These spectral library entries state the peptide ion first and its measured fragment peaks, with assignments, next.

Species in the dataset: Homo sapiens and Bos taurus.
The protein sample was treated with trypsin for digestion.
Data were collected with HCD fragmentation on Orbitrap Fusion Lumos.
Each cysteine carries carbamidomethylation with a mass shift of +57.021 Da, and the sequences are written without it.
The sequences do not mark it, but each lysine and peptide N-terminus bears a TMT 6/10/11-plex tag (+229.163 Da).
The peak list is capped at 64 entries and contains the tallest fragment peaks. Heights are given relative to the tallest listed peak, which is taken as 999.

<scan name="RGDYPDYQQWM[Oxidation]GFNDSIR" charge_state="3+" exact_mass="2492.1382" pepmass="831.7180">
<mzs>110.071 136.075 146.857 146.860 146.863 158.092 159.091 175.119 178.249 178.254 213.087 230.170 243.671 248.180 279.663 342.129 344.249 375.235 376.275 386.271 425.167 431.242 467.235 473.328 527.374 541.293 557.279 558.319 599.300 604.305 608.792 612.795 676.825 677.326 704.355 721.383 751.373 808.394 861.477 865.412 891.432 916.435 933.462 956.432 1077.509 1078.512 1096.526 1187.572 1189.546 1196.586 1205.566 1206.574 1224.581 1225.586 1288.629 1289.626 1316.613 1317.616 1321.615 1324.649 1334.633 1352.641 1497.690 1981.181</mzs>
<intensities>207 379 187 356 213 86 445 418 88 217 309 432 95 111 382 100 101 553 125 138 127 94 873 999 124 310 93 571 165 103 90 214 136 152 171 151 150 483 112 129 596 190 716 125 280 385 190 100 157 165 98 187 119 137 100 109 97 121 107 90 118 127 97 95</intensities>
<annotation>"" "Y immonium" "" "" "" "y1-NH3" "W immonium" "y1" "" "" "internal PD" "whole tag" "" "" "b3^2" "" "" "y3" "" "b1" "" "" "b6^2" "" "" "b3-NH3" "" "b3" "" "y5" "" "b8^2" "b9^2" "b9^2+i" "b4-NH3" "b4" "y6" "y7" "" "" "y8-CH4SO" "b6-NH3" "b6" "" "y9-CH4SO" "b7-H2O" "b7" "" "" "a8" "y10-CH4SO" "b8-H2O" "b8" "b8+i" "" "" "" "" "" "a9" "b9-H2O" "b9" "" ""</annotation>
</scan>
Confidence: 99%